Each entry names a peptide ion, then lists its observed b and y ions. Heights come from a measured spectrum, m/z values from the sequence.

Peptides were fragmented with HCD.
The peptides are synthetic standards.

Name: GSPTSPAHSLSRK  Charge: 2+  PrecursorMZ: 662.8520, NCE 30
147.113	0.048 (y1);
343.161	0.033 (b4);
390.246	0.032 (y3);
430.193	0.039 (b5);
448.259	0.181 (y8^2);
491.775	0.150 (y9^2);
589.799	0.182 (b12^2);
590.362	0.051 (y5);
590.825	1.000 (y11^2);
634.341	0.030 (y12^2);
727.421	0.078 (y6);
895.511	0.597 (y8);
982.543	0.146 (y9);
1083.591	0.096 (y10);
1180.643	0.051 (y11)

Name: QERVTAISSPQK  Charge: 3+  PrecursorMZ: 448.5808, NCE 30
147.113	0.140 (y1);
275.171	0.025 (y2);
307.666	0.050 (b5^2);
330.190	0.048 (y6^2);
343.185	0.102 (b6^2);
372.224	0.466 (y3);
399.727	0.047 (b7^2);
443.243	0.204 (b8^2);
459.256	0.195 (y4);
513.278	0.086 (b4);
543.817	0.052 (y10^2);
546.288	1.000 (y5);
599.315	0.060 (b11^2);
608.338	0.100 (y11^2);
614.326	0.086 (b5);
659.372	0.210 (y6);
685.363	0.547 (b6);
730.409	0.110 (y7);
798.447	0.058 (b7)

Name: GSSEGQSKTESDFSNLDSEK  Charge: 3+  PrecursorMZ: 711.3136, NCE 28
145.061	0.190 (b2);
147.113	0.103 (y1);
232.093	0.197 (b3);
276.155	0.048 (y2);
353.174	0.015 (y6^2);
361.135	0.169 (b4);
363.187	0.248 (y3);
396.690	0.038 (y7^2);
418.157	0.028 (b5);
470.225	0.142 (y8^2);
478.214	0.348 (y4);
496.220	0.047 (b10^2);
539.736	0.043 (b11^2);
546.215	0.072 (b6);
571.254	0.022 (y10^2);
591.298	0.226 (y5);
597.249	0.244 (b12^2);
633.247	0.041 (b7);
670.784	0.053 (b13^2);
686.299	0.031 (y12^2);
705.341	0.617 (y6);
714.300	0.037 (b14^2);
750.347	0.160 (y13^2);
761.342	0.092 (b8);
771.321	0.034 (b15^2);
792.373	0.975 (y7);
793.863	0.292 (y14^2);
857.892	0.094 (y15^2);
862.390	0.071 (b9);
886.403	1.000 (y16^2);
939.442	0.405 (y8);
950.924	0.292 (y17^2);
991.433	0.095 (b10);
993.414	0.026 (b19^2);
994.440	0.213 (y18^2);
1054.469	0.185 (y9);
1078.465	0.042 (b11);
1141.501	0.284 (y10);
1193.492	0.163 (b12);
1270.543	0.060 (y11);
1340.560	0.025 (b13);
1371.591	0.112 (y12)

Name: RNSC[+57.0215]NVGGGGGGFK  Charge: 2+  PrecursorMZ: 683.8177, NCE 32
147.113	0.874 (y1);
271.151	0.083 (b2);
294.181	0.408 (y2);
351.203	0.329 (y3);
408.224	0.195 (y4);
465.246	0.217 (y5);
480.209	0.186 (b10^2);
508.720	0.082 (b11^2);
518.214	0.078 (b4);
522.267	0.227 (y6);
537.231	0.101 (b12^2);
579.289	0.256 (y7);
632.257	0.317 (b5);
636.310	0.602 (y8);
731.325	0.508 (b6);
735.378	0.086 (y9);
788.347	0.361 (b7);
845.368	0.225 (b8);
849.421	0.103 (y10);
902.390	0.246 (b9);
959.411	0.169 (b10);
1016.433	0.310 (b11);
1073.454	1.000 (b12);
1096.484	0.088 (y12);
1210.527	0.092 (y13);
1220.523	0.479 (b13)

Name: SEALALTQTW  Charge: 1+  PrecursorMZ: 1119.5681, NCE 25
205.097	0.074 (y1);
217.082	0.033 (b2);
288.119	0.302 (b3);
306.145	0.266 (y2);
401.203	0.298 (b4);
434.203	0.163 (y3);
472.240	1.000 (b5);
535.251	0.252 (y4);
585.324	0.625 (b6);
648.335	0.184 (y5);
686.372	0.420 (b7);
719.372	0.083 (y6);
814.430	0.180 (b8);
832.456	0.039 (y7);
903.493	0.024 (y8);
915.478	0.299 (b9)

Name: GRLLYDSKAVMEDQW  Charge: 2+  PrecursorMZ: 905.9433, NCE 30
205.097	0.123 (y1);
214.130	0.099 (b2);
327.214	0.043 (b3);
333.156	0.213 (y2);
440.298	0.250 (b4);
448.183	0.096 (y3);
467.261	0.032 (b8^2);
502.780	0.202 (b9^2);
552.314	0.157 (b10^2);
577.225	0.052 (y4);
603.361	0.226 (b5);
617.834	0.079 (b11^2);
682.356	0.205 (b12^2);
708.266	0.139 (y5);
718.388	1.000 (b6);
739.869	0.646 (b13^2);
803.898	0.310 (b14^2);
805.420	0.199 (b7);
807.334	0.051 (y6);
878.371	0.030 (y7);
933.515	0.386 (b8);
1004.552	0.293 (b9);
1093.498	0.097 (y9);
1103.621	0.510 (b10);
1234.661	0.241 (b11);
1363.704	0.190 (b12);
1478.731	0.303 (b13);
1606.789	0.024 (b14)

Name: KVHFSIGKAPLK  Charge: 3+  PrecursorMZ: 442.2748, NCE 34
147.113	0.759 (y1);
228.171	0.084 (b2);
260.197	0.135 (y2);
300.169	0.115 (b5^2);
307.205	0.063 (y6^2);
357.250	1.000 (y3);
365.230	0.305 (b3);
407.263	0.049 (y8^2);
428.287	0.518 (y4);
480.797	0.039 (y9^2);
484.787	0.042 (b9^2);
512.298	0.087 (b4);
533.314	0.071 (b10^2);
549.327	0.280 (y10^2);
556.382	0.041 (y5);
589.856	0.046 (b11^2);
598.861	0.085 (y11^2);
599.330	0.181 (b5);
613.403	0.661 (y6);
712.414	0.048 (b6);
726.487	0.144 (y7);
769.436	0.074 (b7);
813.519	0.311 (y8);
897.531	0.053 (b8);
960.588	0.256 (y9);
968.568	0.047 (b9)

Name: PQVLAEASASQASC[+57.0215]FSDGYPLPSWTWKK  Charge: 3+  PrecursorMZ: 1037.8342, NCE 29
147.113	0.082 (y1);
226.119	1.000 (b2);
275.208	0.089 (y2);
325.187	0.828 (b3);
438.271	0.237 (b4);
461.287	0.127 (y3);
466.753	0.134 (y7^2);
509.308	0.170 (b5);
562.335	0.120 (y4);
571.821	0.180 (y9^2);
638.351	0.182 (b6);
681.864	0.122 (y11^2);
709.388	0.114 (b7);
867.457	0.184 (b9);
932.499	0.800 (y7);
1123.023	0.135 (y19^2);
1142.636	0.708 (y9);
1153.585	0.161 (b12);
1202.057	0.148 (y21^2);
1237.576	0.192 (y22^2);
1302.097	0.179 (y23^2);
1337.616	0.330 (y24^2);
1362.720	0.228 (y11);
1394.158	0.138 (y25^2)

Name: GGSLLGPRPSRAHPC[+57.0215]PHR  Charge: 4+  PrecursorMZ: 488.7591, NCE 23
115.050	0.083 (b2);
175.119	0.039 (y1);
202.082	0.080 (b3);
315.166	0.081 (b4);
333.661	0.526 (y5^2);
409.231	0.112 (y3);
489.921	0.105 (y12^3);
508.929	0.916 (y13^3);
515.269	0.081 (b15^3);
546.623	1.000 (y14^3);
559.275	0.053 (y9^2);
569.261	0.051 (y4);
584.318	0.540 (y15^3);
607.802	0.075 (y10^2);
613.329	0.984 (y16^3);
632.336	0.267 (y17^3);
643.857	0.560 (b13^2)

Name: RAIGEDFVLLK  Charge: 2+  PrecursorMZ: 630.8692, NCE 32
147.113	0.491 (y1);
228.146	0.012 (b2);
260.197	0.473 (y2);
321.664	0.014 (b6^2);
341.230	0.018 (b3);
373.281	0.213 (y3);
395.198	0.086 (b7^2);
398.251	0.005 (b4);
444.732	0.110 (b8^2);
472.349	0.024 (y4);
501.274	0.037 (b9^2);
527.294	0.043 (b5);
557.816	0.004 (b10^2);
619.418	0.084 (y5);
642.321	0.547 (b6);
734.445	0.012 (y6);
789.389	0.671 (b7);
888.457	1.000 (b8);
920.509	0.013 (y8);
1001.541	0.917 (b9);
1033.593	0.010 (y9);
1104.630	0.016 (y10);
1114.625	0.283 (b10)

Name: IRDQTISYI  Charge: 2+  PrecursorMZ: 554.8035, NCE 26
132.102	0.337 (y1);
270.192	0.016 (b2);
295.165	0.523 (y2);
307.666	0.015 (b5^2);
364.208	0.029 (b6^2);
382.197	0.142 (y3);
385.219	0.027 (b3);
407.725	0.118 (b7^2);
489.256	0.050 (b8^2);
495.281	0.014 (y4);
513.278	0.044 (b4);
596.329	0.039 (y5);
614.326	0.150 (b5);
727.410	0.692 (b6);
814.442	1.000 (b7);
977.505	0.751 (b8);
995.516	0.013 (y8)

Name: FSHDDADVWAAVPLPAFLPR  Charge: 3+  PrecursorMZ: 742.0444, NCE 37
175.119	0.127 (y1);
272.172	0.089 (y2);
350.711	0.119 (y6^2);
385.256	0.027 (y3);
532.324	0.055 (y4);
537.220	0.067 (b9^2);
572.738	0.027 (b10^2);
673.258	0.028 (b6);
700.414	0.300 (y6);
788.285	0.163 (b7);
813.498	0.030 (y7);
887.353	0.369 (b8);
910.551	1.000 (y8);
1009.619	0.038 (y9);
1073.432	0.080 (b9);
1080.656	0.032 (y10);
1144.469	0.068 (b10);
1215.506	0.069 (b11)

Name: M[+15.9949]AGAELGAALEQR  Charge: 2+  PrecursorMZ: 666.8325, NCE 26
175.119	0.086 (y1);
219.080	0.401 (b2);
276.101	0.214 (b3);
303.178	0.132 (y2);
347.138	0.244 (b4);
432.220	0.154 (y3);
476.181	0.321 (b5);
545.304	0.159 (y4);
557.796	0.011 (y11^2);
589.265	0.230 (b6);
616.341	0.270 (y5);
646.286	0.048 (b7);
687.378	0.178 (y6);
717.324	0.075 (b8);
744.400	1.000 (y7);
788.361	0.061 (b9);
857.484	0.570 (y8);
901.445	0.050 (b10);
986.527	0.448 (y9);
1030.487	0.034 (b11);
1057.564	0.166 (y10);
1114.585	0.440 (y11);
1158.546	0.016 (b12);
1185.622	0.069 (y12)